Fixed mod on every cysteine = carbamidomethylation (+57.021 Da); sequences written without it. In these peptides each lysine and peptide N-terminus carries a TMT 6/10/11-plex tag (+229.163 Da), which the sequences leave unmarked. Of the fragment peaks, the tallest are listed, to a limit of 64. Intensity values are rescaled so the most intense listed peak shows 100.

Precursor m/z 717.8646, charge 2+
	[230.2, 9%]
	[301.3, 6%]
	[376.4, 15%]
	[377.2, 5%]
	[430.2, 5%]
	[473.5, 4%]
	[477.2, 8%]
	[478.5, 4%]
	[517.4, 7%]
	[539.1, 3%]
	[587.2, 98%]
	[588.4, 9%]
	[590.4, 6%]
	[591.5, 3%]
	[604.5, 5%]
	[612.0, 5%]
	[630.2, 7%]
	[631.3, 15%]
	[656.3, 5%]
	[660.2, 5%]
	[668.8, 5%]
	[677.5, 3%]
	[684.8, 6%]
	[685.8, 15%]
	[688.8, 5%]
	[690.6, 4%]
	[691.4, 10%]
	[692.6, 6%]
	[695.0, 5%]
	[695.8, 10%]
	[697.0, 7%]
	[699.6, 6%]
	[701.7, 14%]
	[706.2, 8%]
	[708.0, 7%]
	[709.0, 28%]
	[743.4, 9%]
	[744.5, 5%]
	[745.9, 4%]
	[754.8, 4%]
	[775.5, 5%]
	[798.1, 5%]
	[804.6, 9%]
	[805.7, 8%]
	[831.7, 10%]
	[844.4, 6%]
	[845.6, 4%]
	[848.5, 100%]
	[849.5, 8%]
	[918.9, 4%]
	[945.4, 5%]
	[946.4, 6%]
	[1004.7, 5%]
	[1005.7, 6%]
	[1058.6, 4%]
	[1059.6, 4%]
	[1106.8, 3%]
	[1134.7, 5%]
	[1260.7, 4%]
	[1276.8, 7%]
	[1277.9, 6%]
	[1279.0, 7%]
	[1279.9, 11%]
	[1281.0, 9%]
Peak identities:
m/z 848.5: b5
m/z 587.2: y4
m/z 709.0: prec-H2O^2
m/z 588.4: y4 iso1
m/z 849.5: b5 iso1
m/z 604.5: b3
m/z 1058.6: y8
m/z 1260.7: b8
m/z 1059.6: y8 iso1
Proposed sequence: FLNEDPWER
Conf.: 95%
Modified residues: only the fixed ones | Bond coverage: 4 of 8 | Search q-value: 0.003 | Source protein: acetyl-CoA carboxytransferase (PAPYR_5624, A0ABQ8UHD7) | Neutral mass: 1433.715 Da

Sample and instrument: This sample is of Paratrimastix pyriformis origin. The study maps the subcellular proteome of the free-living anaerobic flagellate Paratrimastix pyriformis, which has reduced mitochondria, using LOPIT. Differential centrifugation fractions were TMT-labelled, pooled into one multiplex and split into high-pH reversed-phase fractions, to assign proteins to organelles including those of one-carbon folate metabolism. Experimental condition: material: cells; tmt channels: differential centrifugation subcellular fractions (LOPIT). Digestion of the proteins employed trypsin. Instrument used: Orbitrap Fusion. Fragmentation used: CID. Low-resolution MS/MS; allow 0.5 m/z on fragment masses.